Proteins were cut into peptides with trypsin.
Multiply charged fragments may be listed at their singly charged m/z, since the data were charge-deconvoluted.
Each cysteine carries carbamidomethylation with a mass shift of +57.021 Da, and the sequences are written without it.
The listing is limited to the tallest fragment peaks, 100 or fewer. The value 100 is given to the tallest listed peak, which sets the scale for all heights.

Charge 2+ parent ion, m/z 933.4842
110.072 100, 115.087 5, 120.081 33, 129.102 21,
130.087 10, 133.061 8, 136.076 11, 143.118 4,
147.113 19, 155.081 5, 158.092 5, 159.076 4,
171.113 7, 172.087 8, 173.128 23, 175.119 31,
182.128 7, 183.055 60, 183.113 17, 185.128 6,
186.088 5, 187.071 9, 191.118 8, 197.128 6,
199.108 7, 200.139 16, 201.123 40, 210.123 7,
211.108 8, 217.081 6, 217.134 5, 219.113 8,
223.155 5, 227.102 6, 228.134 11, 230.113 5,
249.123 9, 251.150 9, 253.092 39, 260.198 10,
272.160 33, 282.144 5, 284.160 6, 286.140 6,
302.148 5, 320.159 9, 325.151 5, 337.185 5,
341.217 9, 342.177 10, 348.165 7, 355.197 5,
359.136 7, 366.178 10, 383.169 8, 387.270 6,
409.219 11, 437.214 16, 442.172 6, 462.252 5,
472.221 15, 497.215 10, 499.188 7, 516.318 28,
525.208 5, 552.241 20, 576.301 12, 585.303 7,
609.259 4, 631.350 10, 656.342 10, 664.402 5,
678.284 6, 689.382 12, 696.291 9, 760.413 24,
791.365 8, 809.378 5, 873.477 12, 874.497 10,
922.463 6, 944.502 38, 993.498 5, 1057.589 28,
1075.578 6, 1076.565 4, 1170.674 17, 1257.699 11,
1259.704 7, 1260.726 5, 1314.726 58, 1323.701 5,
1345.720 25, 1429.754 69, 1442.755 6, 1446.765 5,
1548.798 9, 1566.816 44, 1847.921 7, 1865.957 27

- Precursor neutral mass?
  A neutral mass of 1864.954 Da follows from (m/z − 1.00728) × 2.

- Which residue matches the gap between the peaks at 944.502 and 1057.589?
  The peaks are 113.087 apart, matching leucine or isoleucine (L/I) with residue mass 113.084.

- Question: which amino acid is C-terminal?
  R = arginine.

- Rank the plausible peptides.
  DALHN(deam)GSLLALEDELVR [0.99]

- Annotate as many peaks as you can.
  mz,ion
110.072,imm(H)
158.092,y1-NH3
159.076,a2
173.128,internal-SL-CO
175.119,y1
183.113,internal-SL-H2O
185.128,internal-AL
187.071,b2
201.123,internal-SL
223.155,internal-LH-CO
251.150,internal-LH
253.092,internal-HN(deam)
272.160,a3
282.144,b3-H2O
366.178,internal-LHN(deam)
387.270,y3
409.219,a4
437.214,b4
516.318,y4
552.241,b5
609.259,b6
678.284,b7-H2O
696.291,b7
791.365,b8-H2O
809.378,b8
922.463,b9
944.502,y8
993.498,b10
1057.589,y9
1170.674,y10
1257.699,y11
1314.726,y12
1429.754,y13
1548.798,y14-H2O
1566.816,y14
1865.957,prec